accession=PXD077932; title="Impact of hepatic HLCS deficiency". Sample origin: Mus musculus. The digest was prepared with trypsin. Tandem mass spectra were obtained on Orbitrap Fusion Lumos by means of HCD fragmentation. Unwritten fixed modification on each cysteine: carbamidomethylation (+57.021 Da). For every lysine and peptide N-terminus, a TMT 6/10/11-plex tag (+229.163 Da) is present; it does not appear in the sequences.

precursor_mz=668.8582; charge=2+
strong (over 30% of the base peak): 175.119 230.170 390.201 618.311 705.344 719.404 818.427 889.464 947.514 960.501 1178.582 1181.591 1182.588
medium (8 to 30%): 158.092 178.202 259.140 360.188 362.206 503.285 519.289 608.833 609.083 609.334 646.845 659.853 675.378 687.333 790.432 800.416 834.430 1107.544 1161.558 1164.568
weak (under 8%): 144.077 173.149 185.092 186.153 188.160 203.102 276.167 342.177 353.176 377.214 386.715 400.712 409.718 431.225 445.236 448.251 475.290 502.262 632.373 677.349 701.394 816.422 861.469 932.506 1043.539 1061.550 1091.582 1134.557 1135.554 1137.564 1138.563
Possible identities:
#1 CLDSIAATTR 99%
Mods: only the fixed ones
Monoisotopic mass: 1335.7019 Da
Share of listed intensity explained: 64%
Protein: Methyltransferase-like 26 (Mettl26, Q9DCS2)
Position in protein: 63-72
Observed mass: 1335.702 Da
Explained peaks: y7 at 719.404; b4 at 705.344; b3 at 618.311; b6 at 889.464; b5 at 818.427; y1 at 175.119; cleaved tag at 230.170; b1 at 390.201; b7 at 960.501; y9 at 947.514; y8 at 834.430; a1 at 362.206; y2-NH3 at 259.140; parent-H2O^2+ at 659.853; a5 at 790.432; b4-H2O at 687.333; b2 at 503.285; y5 at 519.289; y1-NH3 at 158.092; y3-NH3 at 360.188; b5-H2O at 800.416; b8 at 1061.550; y6 at 632.373; y2 at 276.167; b8-H2O at 1043.539; y4 at 448.251; a2 at 475.290; y7-H2O at 701.394; a4 at 677.349; TT-H2O internal at 185.092; y3 at 377.214; y8-H2O at 816.422; y4-NH3 at 431.225; TT internal at 203.102; a6 at 861.469; a7 at 932.506; y5-NH3 at 502.262